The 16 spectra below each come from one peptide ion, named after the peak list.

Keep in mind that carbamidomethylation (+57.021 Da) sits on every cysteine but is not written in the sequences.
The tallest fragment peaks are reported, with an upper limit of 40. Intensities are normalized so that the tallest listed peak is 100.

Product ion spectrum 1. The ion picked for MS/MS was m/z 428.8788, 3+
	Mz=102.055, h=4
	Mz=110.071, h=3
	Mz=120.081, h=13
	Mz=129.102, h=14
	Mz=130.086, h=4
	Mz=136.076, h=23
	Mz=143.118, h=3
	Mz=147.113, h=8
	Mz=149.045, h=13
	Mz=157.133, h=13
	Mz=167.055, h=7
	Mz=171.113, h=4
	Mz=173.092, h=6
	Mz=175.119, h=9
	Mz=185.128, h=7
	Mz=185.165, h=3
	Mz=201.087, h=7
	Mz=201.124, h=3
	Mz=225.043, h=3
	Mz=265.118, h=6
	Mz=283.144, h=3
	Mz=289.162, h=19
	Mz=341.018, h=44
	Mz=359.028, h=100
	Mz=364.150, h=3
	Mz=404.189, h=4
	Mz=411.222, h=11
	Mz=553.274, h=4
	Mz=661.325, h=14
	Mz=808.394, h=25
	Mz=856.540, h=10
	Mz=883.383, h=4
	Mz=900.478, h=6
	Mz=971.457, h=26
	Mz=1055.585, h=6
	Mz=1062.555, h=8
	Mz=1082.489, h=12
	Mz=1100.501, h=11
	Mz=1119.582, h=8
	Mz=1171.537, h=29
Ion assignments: imm E 102.055, imm F 120.081, imm Y 136.076, a2 157.133, int. AE-CO 173.092, y1 175.119, b2 185.128, int. AE 201.087, y2 289.162, int. AEY 364.150, y3 404.189, y5 661.325, y6 808.394, y7 971.457, y8-H2O 1082.489, y8 1100.501, y9 1171.537
Suggested sequence: LAEYFEKDNR
Confidence: 0.99

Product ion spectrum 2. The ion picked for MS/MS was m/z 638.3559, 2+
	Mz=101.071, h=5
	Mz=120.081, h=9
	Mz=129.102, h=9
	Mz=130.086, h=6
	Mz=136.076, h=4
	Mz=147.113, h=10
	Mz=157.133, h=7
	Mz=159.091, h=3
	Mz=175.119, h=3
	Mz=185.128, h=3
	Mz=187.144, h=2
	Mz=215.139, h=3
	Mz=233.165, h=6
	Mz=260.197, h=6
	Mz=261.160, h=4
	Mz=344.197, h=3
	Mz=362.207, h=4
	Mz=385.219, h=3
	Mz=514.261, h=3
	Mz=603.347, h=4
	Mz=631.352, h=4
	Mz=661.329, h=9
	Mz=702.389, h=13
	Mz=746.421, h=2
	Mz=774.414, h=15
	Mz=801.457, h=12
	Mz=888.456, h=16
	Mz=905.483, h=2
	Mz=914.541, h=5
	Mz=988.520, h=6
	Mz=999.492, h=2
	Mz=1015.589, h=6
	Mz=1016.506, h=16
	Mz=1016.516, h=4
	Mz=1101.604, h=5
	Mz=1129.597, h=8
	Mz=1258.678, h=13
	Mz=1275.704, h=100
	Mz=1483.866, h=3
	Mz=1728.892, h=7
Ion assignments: imm Q 101.071, imm F 120.081, y1-H2O 129.102, y1-NH3 130.086, y1 147.113, y2 260.197, b3 385.219, b4 514.261, b5 661.329, a6 746.421, b6 774.414, b7 888.456, a8 988.520, b8-NH3 999.492, b8 1016.516, a9 1101.604, b9 1129.597, prec 1275.704
Suggested sequence: RLDEFLNQLK
Confidence: 0.99

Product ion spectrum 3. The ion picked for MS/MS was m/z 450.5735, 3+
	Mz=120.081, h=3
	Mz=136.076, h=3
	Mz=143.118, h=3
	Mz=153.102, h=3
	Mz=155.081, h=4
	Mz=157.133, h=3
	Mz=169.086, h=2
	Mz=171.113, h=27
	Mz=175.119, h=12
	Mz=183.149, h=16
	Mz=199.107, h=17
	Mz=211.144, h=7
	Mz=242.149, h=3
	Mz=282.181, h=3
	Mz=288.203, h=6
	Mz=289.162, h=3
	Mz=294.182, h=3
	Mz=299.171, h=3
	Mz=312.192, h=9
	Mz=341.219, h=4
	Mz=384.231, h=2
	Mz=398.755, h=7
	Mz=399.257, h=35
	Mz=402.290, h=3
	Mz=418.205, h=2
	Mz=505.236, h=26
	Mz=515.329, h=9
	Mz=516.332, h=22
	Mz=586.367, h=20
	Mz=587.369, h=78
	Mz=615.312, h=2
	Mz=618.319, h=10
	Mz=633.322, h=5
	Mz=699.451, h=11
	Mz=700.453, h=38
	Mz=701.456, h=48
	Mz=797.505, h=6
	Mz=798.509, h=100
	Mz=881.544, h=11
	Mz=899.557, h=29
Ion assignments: imm Y 136.076, y1 175.119, b2 242.149, y2 289.162, b3 341.219, y3 418.205, y4 505.236, b5-H2O 615.312, y5 618.319, b5 633.322
Suggested sequence: QLVYEVISENR
Confidence: 0.90

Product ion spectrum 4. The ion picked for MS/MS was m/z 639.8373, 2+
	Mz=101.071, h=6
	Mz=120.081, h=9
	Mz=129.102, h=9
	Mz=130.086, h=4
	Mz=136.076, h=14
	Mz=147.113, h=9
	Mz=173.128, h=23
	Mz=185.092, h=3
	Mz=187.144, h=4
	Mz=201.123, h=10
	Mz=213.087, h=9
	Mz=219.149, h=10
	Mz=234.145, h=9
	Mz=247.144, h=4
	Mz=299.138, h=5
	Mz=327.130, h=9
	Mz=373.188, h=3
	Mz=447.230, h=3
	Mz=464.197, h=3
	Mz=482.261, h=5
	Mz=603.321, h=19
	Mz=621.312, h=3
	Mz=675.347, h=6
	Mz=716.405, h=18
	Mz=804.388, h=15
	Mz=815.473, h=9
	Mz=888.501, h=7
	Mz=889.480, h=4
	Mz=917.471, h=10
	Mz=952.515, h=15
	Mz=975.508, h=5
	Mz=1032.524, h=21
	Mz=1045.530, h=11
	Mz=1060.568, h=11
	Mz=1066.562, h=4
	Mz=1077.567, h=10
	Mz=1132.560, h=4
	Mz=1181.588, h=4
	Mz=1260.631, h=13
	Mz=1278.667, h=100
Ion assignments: imm Q 101.071, imm F 120.081, a2 219.149, b2 247.144, int. CVI 373.188, y4 447.230, b4 464.197, y6 603.321, y7 716.405, y8 815.473, y9 975.508, y10 1032.524, prec 1278.667
Suggested sequence: VFGCVIGVQSGR
Confidence: 0.99

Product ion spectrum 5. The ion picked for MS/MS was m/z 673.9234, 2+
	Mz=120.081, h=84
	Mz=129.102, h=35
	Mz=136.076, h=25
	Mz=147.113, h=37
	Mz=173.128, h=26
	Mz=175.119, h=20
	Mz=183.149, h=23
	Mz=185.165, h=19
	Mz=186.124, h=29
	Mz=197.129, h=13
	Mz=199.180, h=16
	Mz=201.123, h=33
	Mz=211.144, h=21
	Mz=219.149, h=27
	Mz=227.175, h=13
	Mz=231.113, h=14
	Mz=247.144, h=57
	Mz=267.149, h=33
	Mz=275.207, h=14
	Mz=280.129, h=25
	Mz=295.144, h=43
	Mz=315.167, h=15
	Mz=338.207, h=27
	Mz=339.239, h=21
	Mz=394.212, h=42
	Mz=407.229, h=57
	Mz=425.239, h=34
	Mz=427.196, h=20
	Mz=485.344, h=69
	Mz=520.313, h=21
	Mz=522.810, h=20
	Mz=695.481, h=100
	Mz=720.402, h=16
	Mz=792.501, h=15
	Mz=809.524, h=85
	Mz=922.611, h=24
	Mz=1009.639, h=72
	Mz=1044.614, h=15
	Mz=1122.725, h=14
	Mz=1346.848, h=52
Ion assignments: y1-H2O 129.102, y1 147.113, int. IS-CO 173.128, int. PL-CO 183.149, a2 197.129, int. II-CO 199.180, int. IS 201.123, int. PL 211.144, int. II 227.175, y2 275.207, int. SLN 315.167, b3 338.207, int. PLK 339.239, b4-H2O 407.229, b4 425.239, y4 485.344, b5-H2O 520.313, y6 695.481, y7-NH3 792.501, y7 809.524, y8 922.611, y9 1009.639, y10 1122.725, prec 1346.848
Suggested sequence: [Gln->pyro-Glu]-QIISLNPLPLKK
Confidence: 0.99

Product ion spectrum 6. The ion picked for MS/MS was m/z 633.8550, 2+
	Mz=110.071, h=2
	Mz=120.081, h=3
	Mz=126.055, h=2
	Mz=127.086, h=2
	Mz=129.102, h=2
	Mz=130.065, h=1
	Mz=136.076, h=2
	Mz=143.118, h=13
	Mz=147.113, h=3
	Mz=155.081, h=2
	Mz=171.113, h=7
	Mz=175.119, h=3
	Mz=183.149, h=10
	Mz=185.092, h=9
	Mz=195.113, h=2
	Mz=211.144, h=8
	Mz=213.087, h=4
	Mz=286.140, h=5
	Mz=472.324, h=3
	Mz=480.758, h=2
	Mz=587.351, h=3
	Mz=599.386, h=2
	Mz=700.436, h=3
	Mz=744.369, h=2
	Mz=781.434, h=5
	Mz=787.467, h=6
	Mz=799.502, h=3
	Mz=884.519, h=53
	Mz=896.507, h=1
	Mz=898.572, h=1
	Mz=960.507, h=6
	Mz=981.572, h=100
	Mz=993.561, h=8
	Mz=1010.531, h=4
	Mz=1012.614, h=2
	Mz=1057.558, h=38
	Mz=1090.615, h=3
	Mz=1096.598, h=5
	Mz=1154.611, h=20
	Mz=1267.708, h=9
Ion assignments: a2 143.118, b2 171.113, y1 175.119, int. PS 185.092, int. PP 195.113, int. DP 213.087, b3 286.140, y4 472.324, y5 587.351, y6 700.436, y7 787.467, y8 884.519, y9 981.572, y10 1096.598
Suggested sequence: GIDPPSLDILAR
Confidence: 0.99

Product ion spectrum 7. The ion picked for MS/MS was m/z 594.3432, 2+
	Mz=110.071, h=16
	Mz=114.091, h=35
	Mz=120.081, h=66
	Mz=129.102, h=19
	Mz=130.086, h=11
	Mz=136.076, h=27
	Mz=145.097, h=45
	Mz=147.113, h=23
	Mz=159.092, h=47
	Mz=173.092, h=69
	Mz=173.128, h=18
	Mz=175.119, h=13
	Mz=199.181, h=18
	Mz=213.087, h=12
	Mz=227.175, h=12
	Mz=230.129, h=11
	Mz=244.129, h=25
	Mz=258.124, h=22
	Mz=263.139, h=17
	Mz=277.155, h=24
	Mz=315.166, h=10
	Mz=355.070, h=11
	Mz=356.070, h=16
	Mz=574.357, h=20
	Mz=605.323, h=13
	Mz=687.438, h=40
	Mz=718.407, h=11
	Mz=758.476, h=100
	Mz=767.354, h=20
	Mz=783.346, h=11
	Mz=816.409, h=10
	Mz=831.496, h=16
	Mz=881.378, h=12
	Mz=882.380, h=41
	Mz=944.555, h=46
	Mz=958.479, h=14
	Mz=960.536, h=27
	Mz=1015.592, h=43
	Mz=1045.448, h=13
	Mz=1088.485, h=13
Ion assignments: y1-H2O 129.102, y1-NH3 130.086, a2 145.097, y1 147.113, imm W 159.092, b2 173.092, int. LI-CO 199.181, int. LI 227.175, int. AW-CO 230.129, b3 244.129, int. AW 258.124, int. LSN 315.166, y5 574.357, y6 687.438, y7 758.476, y8 944.555, y9 1015.592
Suggested sequence: TAAWALSNLIK
Confidence: 0.99

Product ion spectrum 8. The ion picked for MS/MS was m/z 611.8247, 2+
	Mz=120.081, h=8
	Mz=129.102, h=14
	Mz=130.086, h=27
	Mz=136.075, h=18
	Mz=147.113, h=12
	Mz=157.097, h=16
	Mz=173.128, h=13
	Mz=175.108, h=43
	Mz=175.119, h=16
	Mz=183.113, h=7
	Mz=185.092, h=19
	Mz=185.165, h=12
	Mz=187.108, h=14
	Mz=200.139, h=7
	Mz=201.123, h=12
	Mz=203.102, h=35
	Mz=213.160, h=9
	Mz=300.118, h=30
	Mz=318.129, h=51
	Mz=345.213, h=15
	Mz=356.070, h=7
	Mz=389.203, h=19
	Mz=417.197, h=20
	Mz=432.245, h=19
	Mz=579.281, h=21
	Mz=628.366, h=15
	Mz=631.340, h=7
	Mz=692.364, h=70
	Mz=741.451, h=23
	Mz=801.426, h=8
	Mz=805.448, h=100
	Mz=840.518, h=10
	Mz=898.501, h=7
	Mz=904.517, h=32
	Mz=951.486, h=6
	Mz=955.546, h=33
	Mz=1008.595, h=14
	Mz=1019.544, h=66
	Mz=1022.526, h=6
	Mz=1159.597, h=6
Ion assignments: y1-H2O 129.102, y1-NH3 130.086, imm Y 136.075, y1 147.113, a2 173.128, b2-H2O 183.113, b2 201.123, b6 579.281, y9 951.486, y10 1022.526
Suggested sequence: LSAGSYVVNANK
Confidence: 0.90

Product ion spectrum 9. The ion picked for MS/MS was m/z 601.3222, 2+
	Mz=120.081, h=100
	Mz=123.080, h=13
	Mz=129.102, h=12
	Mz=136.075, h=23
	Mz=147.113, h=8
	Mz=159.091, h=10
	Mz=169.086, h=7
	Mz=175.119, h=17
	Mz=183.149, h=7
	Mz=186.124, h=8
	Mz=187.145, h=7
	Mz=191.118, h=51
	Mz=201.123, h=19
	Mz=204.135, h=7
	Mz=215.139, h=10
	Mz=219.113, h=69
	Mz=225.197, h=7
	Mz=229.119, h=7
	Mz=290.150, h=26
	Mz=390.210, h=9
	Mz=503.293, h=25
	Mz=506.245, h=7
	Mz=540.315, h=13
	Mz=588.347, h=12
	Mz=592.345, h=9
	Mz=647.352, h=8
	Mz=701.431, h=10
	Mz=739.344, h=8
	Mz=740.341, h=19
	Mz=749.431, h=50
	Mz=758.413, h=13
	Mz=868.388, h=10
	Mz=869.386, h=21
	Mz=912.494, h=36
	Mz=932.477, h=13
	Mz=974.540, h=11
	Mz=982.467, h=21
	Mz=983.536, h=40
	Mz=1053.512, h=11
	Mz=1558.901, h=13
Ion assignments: imm F 120.081, imm Y 136.075, y1 175.119, int. LT-CO 187.145, a2 191.118, int. LT 215.139, b2 219.113, b3 290.150, y4 390.210, y5 503.293, y7 749.431, y8 912.494, y9 983.536
Suggested sequence: AFAYFVLTGGR
Confidence: 0.99

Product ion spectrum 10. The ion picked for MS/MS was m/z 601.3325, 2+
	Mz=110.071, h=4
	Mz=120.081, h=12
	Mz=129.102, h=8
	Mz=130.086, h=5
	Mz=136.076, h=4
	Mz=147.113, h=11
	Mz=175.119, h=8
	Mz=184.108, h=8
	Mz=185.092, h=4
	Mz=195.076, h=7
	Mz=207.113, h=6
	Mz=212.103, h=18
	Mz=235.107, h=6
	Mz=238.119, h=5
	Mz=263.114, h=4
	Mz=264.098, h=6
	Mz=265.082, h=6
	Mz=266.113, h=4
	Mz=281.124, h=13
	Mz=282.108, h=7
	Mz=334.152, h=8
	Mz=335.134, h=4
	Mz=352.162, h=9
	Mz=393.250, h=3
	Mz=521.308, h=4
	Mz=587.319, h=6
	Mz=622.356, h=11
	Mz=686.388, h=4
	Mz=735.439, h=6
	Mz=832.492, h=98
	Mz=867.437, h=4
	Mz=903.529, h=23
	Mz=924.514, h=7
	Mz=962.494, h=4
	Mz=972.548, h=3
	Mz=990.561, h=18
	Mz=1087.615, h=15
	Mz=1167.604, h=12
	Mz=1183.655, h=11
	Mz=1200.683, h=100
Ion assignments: imm F 120.081, y1-H2O 129.102, y1-NH3 130.086, y1 147.113, a2 184.108, int. PS 185.092, b2-NH3 195.076, b2 212.103, b3-H2O 281.124, b3-NH3 282.108, b4-H2O 352.162, y3 393.250, y4 521.308, int. PLTQF 587.319, y5 622.356, int. PLTQFV 686.388, y6 735.439, y7 832.492, y8 903.529, y9-H2O 972.548, y9 990.561, y10 1087.615
Suggested sequence: NPSAPLTQFVK
Confidence: 0.99

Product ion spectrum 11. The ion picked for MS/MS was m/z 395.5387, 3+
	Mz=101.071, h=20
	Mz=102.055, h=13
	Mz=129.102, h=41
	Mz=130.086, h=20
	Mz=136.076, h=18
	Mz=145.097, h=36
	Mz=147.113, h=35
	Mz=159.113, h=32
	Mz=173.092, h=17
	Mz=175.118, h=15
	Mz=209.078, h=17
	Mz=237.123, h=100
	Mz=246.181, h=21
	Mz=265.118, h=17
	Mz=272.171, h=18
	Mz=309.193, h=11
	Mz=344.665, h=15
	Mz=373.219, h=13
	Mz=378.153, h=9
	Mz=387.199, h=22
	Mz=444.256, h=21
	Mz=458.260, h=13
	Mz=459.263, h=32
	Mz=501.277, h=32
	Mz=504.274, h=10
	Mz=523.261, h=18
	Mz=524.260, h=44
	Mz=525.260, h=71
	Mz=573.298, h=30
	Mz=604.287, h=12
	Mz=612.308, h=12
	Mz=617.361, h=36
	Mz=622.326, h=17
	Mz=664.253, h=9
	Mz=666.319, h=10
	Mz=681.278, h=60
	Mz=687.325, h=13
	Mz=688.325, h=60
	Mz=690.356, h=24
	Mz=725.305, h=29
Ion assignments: imm Q 101.071, imm E 102.055, y1 175.118, y2 272.171, y3 373.219, b3 387.199, y4 444.256, y5 573.298, b5 612.308
Suggested sequence: TREPQEATPR
Confidence: 0.90

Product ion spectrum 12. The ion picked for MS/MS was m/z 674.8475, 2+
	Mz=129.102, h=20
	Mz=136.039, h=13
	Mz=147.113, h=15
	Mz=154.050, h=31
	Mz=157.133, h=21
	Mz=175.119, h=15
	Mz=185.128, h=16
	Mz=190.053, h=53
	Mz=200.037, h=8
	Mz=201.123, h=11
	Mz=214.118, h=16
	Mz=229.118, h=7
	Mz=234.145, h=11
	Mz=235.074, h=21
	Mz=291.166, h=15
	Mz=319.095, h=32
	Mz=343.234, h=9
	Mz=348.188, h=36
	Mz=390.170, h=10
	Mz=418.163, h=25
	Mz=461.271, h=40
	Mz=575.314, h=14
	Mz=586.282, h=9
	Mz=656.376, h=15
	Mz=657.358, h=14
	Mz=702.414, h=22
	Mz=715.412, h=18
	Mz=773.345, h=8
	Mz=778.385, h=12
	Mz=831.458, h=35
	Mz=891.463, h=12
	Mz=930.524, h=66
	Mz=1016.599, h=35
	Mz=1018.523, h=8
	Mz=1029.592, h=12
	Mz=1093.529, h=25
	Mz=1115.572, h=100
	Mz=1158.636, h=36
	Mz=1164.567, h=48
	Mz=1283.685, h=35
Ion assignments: a2 157.133, y1 175.119, b2 185.128, y6 778.385, y7 891.463, y9 1093.529, y10 1164.567
Suggested sequence: AIASDIKECVSR
Confidence: 0.90

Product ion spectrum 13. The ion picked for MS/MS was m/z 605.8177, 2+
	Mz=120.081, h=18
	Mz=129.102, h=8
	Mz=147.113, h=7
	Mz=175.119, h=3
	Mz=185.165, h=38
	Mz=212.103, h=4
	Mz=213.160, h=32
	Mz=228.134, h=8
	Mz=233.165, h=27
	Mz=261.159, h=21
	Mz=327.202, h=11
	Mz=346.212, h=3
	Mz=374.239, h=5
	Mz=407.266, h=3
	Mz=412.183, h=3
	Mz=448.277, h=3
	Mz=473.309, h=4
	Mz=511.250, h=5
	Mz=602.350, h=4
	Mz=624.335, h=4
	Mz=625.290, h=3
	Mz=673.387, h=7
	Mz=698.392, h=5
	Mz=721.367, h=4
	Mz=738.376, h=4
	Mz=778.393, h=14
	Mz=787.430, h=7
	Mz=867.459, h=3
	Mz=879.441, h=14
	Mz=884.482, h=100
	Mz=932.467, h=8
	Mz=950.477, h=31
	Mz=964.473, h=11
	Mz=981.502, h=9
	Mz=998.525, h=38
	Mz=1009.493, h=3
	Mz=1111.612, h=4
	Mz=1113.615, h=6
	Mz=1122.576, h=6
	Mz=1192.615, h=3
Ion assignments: imm F 120.081, y1-H2O 129.102, y1 147.113, a2 233.165, b2 261.159, y4 448.277, y7 721.367, y8 778.393, y9 879.441, y10-H2O 932.467, y10 950.477
Suggested sequence: FLATGSADTSIK
Confidence: 0.99

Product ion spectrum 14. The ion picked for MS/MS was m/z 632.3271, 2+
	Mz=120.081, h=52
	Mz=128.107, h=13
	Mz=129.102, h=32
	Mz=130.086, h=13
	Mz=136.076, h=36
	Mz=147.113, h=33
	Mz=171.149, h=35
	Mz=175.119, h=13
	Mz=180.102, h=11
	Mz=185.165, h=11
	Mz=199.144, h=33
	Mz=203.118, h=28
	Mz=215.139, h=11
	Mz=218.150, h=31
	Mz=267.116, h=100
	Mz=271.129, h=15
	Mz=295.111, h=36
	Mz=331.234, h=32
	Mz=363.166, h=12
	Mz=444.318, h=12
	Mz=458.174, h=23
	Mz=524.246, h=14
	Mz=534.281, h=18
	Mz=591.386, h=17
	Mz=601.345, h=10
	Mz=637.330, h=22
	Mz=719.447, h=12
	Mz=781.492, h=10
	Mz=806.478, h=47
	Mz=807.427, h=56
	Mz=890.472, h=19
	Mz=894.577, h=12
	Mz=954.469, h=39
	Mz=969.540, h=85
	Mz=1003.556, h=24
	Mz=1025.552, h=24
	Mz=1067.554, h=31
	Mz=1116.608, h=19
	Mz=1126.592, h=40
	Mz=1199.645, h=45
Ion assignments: imm F 120.081, y1-H2O 129.102, y1-NH3 130.086, imm Y 136.076, y1 147.113, y2 218.150, a2 267.116, b2 295.111, y3 331.234, int. SQF 363.166, y4 444.318, b3 458.174, y5 591.386, y6 719.447, y7 806.478, y8 969.540, y9 1116.608
Suggested sequence: M[Oxidation]FYSQFILAK
Confidence: 0.99

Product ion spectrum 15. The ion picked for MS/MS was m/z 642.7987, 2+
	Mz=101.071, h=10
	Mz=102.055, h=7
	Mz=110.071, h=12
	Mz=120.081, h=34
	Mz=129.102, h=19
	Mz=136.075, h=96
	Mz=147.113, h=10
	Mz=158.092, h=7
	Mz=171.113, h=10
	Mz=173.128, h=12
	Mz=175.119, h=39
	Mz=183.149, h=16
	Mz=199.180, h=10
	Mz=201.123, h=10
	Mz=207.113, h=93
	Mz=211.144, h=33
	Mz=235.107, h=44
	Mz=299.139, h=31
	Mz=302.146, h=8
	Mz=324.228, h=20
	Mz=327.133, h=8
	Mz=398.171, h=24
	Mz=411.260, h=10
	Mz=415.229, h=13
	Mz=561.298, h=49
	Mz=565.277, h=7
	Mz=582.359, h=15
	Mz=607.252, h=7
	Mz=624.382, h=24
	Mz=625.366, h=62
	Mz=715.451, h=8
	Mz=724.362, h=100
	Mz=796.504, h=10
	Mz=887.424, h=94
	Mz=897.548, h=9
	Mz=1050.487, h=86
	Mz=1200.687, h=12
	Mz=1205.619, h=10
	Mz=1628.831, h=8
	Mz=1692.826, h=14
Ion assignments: imm E 102.055, imm F 120.081, imm Y 136.075, y1-NH3 158.092, int. SL-CO 173.128, y1 175.119, int. SL 201.123, a2 207.113, b2 235.107, int. YY-CO 299.139, int. YY 327.133, b3 398.171, y5 561.298, y6 724.362, y7 887.424, y8 1050.487
Suggested sequence: SFYYYGESLR
Confidence: 0.99
Protein: Nuclease HARBI1 (LOC104247133, A0A1U7YRD3) | Protein positions: 432-441

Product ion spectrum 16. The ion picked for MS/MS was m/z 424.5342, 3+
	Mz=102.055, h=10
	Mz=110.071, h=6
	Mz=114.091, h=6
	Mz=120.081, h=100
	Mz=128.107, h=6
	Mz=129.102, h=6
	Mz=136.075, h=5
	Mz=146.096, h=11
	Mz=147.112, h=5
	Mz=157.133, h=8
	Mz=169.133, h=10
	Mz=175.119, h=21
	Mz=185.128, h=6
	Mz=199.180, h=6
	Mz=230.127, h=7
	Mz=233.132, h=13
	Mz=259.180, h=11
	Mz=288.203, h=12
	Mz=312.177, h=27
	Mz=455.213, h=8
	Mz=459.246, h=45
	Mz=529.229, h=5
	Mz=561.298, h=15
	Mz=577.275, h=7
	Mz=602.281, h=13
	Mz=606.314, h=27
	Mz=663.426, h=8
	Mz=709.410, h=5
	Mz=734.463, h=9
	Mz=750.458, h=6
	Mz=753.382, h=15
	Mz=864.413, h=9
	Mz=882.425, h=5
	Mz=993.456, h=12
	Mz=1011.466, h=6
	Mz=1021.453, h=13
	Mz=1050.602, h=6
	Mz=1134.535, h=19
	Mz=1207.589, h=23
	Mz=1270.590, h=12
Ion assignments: imm E 102.055, imm H 110.071, imm F 120.081, y1 175.119, y3(2+) 230.127, a2 233.132, y2 312.177, b4-CH4SO 455.213, y3 459.246, b5-CH4SO 602.281, y4 606.314, y5 753.382, y6-H2O 864.413, y6 882.425, y7-H2O 993.456, y7 1011.466
Suggested sequence: M[Oxidation]IEEFFFHR
Confidence: 0.99

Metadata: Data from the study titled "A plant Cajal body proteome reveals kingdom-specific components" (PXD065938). Species of origin: Nicotiana benthamiana. enzyme=trypsin. Fragment m/z values are singly charged equivalents where a charge could be assigned, and as recorded otherwise.